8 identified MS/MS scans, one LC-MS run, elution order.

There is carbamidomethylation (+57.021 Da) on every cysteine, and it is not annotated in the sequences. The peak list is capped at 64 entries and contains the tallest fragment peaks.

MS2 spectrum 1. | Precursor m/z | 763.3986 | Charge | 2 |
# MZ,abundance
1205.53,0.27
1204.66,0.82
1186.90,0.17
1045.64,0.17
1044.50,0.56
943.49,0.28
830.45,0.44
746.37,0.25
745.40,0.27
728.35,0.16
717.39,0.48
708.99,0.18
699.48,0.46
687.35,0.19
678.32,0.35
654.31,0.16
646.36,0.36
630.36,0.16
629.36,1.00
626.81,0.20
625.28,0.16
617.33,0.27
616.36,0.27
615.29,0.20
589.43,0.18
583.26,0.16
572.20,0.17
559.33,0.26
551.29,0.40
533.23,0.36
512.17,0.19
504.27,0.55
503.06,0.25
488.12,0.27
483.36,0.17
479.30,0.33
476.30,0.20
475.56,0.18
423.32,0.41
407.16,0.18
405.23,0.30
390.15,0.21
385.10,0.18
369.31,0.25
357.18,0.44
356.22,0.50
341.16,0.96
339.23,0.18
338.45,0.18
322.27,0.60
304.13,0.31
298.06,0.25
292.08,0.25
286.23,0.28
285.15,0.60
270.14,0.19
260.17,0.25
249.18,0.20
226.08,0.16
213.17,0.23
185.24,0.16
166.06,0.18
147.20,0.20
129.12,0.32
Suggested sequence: ALHCTILASAGQQR, 99%
Mods: only the fixed ones | Mass error: -0.3 ppm | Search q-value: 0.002
Ions assigned: {"185.24": "b2", "285.15": "y2-H2O", "304.13": "b3-H2O", "322.27": "b3", "405.23": "b7++", "488.12": "y4", "559.33": "y5", "583.26": "b5", "629.36": "y6-NH3", "630.36": "y6-NH3 isotope", "646.36": "y6", "678.32": "b6-H2O", "717.39": "y7", "830.45": "y8", "943.49": "y9", "1044.50": "y10", "1045.64": "y10 isotope", "1204.66": "y11", "1205.53": "y11 isotope"}

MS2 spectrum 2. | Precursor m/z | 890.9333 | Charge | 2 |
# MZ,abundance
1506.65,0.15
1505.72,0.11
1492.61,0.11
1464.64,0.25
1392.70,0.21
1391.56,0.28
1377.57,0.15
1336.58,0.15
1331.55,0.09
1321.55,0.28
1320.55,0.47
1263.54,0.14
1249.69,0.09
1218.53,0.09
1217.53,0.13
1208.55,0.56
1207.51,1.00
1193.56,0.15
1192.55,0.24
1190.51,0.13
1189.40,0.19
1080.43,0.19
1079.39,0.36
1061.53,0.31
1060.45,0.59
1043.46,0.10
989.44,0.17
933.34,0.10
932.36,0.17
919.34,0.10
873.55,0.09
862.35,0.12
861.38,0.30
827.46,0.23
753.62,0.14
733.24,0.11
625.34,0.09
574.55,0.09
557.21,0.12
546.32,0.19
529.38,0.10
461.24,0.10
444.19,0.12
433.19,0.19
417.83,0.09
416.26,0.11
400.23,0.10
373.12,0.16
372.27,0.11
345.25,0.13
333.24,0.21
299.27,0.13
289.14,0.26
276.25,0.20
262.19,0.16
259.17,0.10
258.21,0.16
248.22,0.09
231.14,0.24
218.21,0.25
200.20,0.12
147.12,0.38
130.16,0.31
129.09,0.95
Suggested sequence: KFNALFAQGNYSEAAK and a sodium ion in place of a proton (+21.982 Da), position not fixed by the fragments, 90%
Ions assigned: {"129.09": "y1-H2O", "147.12": "y1", "200.20": "y2-H2O", "218.21": "y2", "248.22": "a2", "258.21": "b2-H2O", "276.25": "b2", "289.14": "y3", "372.27": "b3-H2O", "373.12": "b3-NH3", "433.19": "a4", "444.19": "b4-NH3", "461.24": "b4", "546.32": "a5", "557.21": "b5-NH3", "753.62": "y14++", "861.38": "y8", "862.35": "y8 isotope", "989.44": "y9", "1043.46": "y10-NH3", "1060.45": "y10", "1061.53": "y10 isotope", "1207.51": "y11", "1208.55": "y11 isotope", "1320.55": "y12", "1321.55": "y12 isotope", "1391.56": "y13", "1392.70": "y13 isotope", "1464.64": "a13", "1492.61": "b13", "1505.72": "y14"}

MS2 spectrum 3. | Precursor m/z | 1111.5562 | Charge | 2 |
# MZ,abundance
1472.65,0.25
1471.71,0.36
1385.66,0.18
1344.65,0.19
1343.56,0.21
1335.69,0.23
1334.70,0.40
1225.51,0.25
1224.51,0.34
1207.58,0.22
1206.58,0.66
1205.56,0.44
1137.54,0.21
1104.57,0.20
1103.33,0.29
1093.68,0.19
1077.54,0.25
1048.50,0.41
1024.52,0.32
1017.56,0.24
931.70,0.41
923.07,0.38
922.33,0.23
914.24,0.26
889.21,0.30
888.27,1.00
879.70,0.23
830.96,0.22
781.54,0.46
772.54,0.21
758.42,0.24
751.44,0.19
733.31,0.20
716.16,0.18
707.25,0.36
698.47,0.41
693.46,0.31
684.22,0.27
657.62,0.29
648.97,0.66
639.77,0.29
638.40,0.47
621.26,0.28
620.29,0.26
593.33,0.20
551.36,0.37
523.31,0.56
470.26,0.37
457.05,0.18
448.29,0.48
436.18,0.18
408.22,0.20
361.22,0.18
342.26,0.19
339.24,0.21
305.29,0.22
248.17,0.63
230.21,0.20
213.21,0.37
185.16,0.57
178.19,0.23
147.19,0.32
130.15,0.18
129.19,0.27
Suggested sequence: LVSNHSLHETSSVFVDSLTK, carrying a sodium ion in place of a proton (+21.982 Da) at an undetermined site, 90%
Ions assigned: {"129.19": "y1-H2O", "147.19": "y1", "185.16": "a2", "213.21": "b2", "230.21": "y2-H2O", "248.17": "y2", "361.22": "y3", "448.29": "y4", "523.31": "a5", "551.36": "b5", "620.29": "b6-H2O", "621.26": "b6-NH3", "638.40": "b6", "684.22": "y6", "733.31": "b7-H2O", "751.44": "b7", "931.70": "b17++", "1017.56": "y9 or b9", "1104.57": "y10", "1205.56": "y11", "1334.70": "y12", "1335.69": "y12 isotope", "1471.71": "y13", "1472.65": "y13 isotope"}

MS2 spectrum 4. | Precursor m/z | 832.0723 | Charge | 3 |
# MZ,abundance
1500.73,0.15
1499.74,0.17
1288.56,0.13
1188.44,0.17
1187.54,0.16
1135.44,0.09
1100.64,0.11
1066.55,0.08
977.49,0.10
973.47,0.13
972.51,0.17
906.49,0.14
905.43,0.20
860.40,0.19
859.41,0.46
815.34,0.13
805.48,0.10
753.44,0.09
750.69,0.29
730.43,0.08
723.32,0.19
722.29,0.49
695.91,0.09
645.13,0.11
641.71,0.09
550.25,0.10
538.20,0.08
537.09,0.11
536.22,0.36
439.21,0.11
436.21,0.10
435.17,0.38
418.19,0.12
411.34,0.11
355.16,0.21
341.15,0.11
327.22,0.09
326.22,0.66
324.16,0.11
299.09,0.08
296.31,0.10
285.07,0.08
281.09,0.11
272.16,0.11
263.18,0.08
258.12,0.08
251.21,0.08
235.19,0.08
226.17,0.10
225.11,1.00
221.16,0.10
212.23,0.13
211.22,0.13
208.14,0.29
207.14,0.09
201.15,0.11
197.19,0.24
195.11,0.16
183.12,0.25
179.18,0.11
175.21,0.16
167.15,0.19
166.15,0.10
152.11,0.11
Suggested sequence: SHPLDLGTSSPNTSQIHWTPYR, 99%
Mods: none | Mass error: -3.5 ppm | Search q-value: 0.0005
Ions assigned: {"175.21": "y1", "207.14": "b2-H2O", "225.11": "b2", "411.34": "b8++", "418.19": "y3-NH3 or b4-NH3", "435.17": "y3 or b4", "536.22": "y4", "537.09": "y4 isotope", "550.25": "b5", "722.29": "y5", "723.32": "y5 isotope", "750.69": "y12++", "859.41": "y6", "860.40": "y6 isotope", "972.51": "y7", "973.47": "y7 isotope", "977.49": "b10-H2O", "1100.64": "y8", "1135.44": "y20++", "1187.54": "y9", "1288.56": "y10", "1499.74": "y12", "1500.73": "y12 isotope"}

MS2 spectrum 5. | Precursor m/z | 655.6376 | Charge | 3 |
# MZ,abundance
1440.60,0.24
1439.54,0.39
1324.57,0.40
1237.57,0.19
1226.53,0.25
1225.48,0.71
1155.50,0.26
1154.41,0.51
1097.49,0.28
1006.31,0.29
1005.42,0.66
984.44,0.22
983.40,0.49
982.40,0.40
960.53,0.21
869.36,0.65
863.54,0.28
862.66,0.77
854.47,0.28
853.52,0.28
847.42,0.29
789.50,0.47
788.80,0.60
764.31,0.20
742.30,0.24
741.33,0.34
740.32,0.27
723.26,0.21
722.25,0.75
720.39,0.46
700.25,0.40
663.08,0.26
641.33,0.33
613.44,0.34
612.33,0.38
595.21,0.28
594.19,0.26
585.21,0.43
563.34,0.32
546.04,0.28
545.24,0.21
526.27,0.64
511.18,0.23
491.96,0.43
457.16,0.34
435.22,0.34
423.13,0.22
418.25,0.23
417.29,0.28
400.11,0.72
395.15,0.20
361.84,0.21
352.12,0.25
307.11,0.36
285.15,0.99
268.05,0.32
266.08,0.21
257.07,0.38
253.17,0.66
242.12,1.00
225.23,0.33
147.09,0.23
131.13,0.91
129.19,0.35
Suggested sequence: LQFHDVAGDIFHQQCK plus a sodium ion in place of a proton (+21.982 Da), site not determined, 90%
Ions assigned: {"147.09": "y1", "242.12": "b2", "307.11": "y2", "361.84": "b6-H2O++", "435.22": "y3", "511.18": "b13+++", "526.27": "b4", "545.24": "y4-H2O", "563.34": "y4", "641.33": "b5", "663.08": "y11++", "700.25": "y5", "720.39": "y12++", "740.32": "b6", "788.80": "y13++", "847.42": "y6", "853.52": "y14-H2O++", "862.66": "y14++", "960.53": "y7", "1005.42": "b9", "1006.31": "b9 isotope", "1097.49": "y8", "1154.41": "y9", "1155.50": "y9 isotope", "1225.48": "y10", "1226.53": "y10 isotope", "1237.57": "a11", "1324.57": "y11", "1439.54": "y12", "1440.60": "y12 isotope"}

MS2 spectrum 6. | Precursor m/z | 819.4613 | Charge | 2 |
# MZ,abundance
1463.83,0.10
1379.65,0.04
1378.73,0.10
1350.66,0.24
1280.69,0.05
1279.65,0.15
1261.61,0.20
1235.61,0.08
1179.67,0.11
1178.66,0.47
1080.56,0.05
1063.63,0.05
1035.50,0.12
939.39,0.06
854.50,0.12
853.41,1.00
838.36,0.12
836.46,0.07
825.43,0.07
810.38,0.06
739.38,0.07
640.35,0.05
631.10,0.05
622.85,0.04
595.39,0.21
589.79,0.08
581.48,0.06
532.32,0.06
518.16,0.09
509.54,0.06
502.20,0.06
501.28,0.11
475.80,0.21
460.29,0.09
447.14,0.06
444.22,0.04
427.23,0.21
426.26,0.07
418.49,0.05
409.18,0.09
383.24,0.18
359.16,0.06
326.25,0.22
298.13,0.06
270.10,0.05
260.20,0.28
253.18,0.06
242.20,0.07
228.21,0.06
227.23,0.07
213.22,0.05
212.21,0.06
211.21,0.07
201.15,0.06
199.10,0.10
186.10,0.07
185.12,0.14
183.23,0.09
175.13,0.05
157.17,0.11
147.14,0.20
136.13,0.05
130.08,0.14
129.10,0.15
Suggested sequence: IIRPDSGNPLDTVLK, 99%
Mods: none | Mass error: -4.1 ppm | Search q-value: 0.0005
Ions assigned: {"129.10": "y1-H2O", "147.14": "y1", "199.10": "a2", "227.23": "b2", "242.20": "y2-H2O", "260.20": "y2", "359.16": "y3", "383.24": "b3", "427.23": "b8++", "460.29": "y4", "475.80": "b9++", "532.32": "b10++", "589.79": "b11++", "595.39": "b5", "640.35": "b12++", "739.38": "b7", "810.38": "precursor-H2O++", "825.43": "a8", "836.46": "b8-NH3", "853.41": "b8", "854.50": "b8 isotope", "1063.63": "b10", "1178.66": "b11", "1179.67": "b11 isotope", "1261.61": "b12-H2O", "1279.65": "b12", "1280.69": "b12 isotope", "1378.73": "b13", "1379.65": "b13 isotope", "1463.83": "a14"}

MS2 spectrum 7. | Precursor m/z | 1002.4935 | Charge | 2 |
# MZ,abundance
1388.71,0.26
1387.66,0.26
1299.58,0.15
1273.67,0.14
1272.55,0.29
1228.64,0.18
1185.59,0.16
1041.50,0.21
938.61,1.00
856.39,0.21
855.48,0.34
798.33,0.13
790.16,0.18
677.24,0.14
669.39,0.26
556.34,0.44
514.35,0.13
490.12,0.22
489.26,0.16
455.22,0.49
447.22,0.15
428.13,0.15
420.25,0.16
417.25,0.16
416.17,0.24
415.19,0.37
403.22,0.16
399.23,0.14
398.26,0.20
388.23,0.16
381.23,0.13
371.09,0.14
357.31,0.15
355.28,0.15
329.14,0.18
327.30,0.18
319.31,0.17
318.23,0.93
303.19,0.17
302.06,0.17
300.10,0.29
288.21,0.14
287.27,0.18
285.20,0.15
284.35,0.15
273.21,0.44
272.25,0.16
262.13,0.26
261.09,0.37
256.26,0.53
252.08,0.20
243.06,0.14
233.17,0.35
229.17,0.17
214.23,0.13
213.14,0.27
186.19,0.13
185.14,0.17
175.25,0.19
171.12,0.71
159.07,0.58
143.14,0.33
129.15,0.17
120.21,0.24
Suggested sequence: AVFLWDSGSSVGEITGHNK, 99%
Mods: none | Mass error: -1.2 ppm | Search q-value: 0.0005
Ions assigned: {"120.21": "immonium F", "129.15": "y1-H2O", "143.14": "a2", "159.07": "immonium W", "171.12": "b2", "243.06": "y2-H2O", "261.09": "y2", "300.10": "b3-H2O", "318.23": "b3", "381.23": "y3-NH3", "398.26": "y3", "403.22": "a4", "455.22": "y4", "556.34": "y5", "669.39": "y6", "798.33": "y7", "855.48": "y8", "856.39": "y8 isotope", "1041.50": "y10", "1185.59": "y12", "1272.55": "y13", "1273.67": "y13 isotope", "1387.66": "y14", "1388.71": "y14 isotope"}

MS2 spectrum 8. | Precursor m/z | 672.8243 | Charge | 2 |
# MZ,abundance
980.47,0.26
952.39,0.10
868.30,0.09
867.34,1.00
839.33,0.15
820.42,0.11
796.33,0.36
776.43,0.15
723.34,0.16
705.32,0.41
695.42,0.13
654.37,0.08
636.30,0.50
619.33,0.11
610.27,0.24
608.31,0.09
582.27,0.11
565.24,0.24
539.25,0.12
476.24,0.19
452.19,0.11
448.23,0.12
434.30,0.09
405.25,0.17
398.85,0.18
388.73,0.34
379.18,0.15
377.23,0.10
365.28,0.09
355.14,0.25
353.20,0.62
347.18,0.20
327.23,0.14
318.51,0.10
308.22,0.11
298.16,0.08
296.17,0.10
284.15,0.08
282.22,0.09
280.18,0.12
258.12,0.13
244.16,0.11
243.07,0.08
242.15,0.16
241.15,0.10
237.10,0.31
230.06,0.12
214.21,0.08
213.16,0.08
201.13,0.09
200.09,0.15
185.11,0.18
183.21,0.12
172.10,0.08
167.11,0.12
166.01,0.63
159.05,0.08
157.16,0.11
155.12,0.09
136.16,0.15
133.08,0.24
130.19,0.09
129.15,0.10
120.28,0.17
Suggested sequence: CPPPLACALQAF, 99%
Mods: only the fixed ones | Mass error: -1.9 ppm | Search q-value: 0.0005
Ions assigned: {"133.08": "a1", "166.01": "y1", "230.06": "a2", "237.10": "y2", "258.12": "b2", "347.18": "y3-H2O", "355.14": "b3", "365.28": "y3", "452.19": "b4", "565.24": "b5", "608.31": "a6", "636.30": "b6", "796.33": "b7", "867.34": "b8", "868.30": "b8 isotope", "980.47": "b9"}

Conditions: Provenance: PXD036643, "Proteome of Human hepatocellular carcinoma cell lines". Species sampled: Homo sapiens. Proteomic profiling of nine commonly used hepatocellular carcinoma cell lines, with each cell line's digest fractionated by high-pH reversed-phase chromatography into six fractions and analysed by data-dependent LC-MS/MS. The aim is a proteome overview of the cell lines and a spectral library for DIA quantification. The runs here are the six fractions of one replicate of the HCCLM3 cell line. Sample details: run type: fraction series; strain: HCCLM3; material: cultured cells; health: hepatocellular carcinoma; medium: DMEM with 10% fetal bovine serum; extract: whole-cell lysate tryptic peptides, high-pH reversed-phase fractionated; fraction: 6. Proteins were cut into peptides with trypsin. The peptide ions were fragmented by HCD; the mass spectrometer was Q Exactive HF. Fragment m/z values are accurate only to about 0.5.